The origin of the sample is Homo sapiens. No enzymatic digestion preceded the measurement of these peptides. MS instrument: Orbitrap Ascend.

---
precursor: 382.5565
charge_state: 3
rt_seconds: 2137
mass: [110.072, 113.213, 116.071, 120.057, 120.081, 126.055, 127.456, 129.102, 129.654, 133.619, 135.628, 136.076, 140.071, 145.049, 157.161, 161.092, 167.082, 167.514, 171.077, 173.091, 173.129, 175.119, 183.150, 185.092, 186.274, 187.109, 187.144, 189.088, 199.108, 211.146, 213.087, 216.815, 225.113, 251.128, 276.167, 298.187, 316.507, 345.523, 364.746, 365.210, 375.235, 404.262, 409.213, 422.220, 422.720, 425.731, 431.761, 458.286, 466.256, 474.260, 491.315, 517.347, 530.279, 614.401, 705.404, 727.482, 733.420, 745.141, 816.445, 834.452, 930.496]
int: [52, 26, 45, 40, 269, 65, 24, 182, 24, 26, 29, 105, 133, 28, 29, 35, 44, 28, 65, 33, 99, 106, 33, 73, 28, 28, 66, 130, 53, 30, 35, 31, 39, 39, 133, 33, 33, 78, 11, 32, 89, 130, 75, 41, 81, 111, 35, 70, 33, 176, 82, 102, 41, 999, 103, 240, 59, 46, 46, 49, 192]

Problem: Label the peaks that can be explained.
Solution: 175.119 (y1 +R), 276.167 (y2 +T), 404.262 (y3 +K), 517.347 (y4 +I), 614.401 (y5 +P), 727.482 (y6 +L), 458.286 (y8++ +ST), 213.087 (b2-H2O)

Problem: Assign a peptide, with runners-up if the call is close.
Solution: ETSTLPIKTR
Match probability: 99%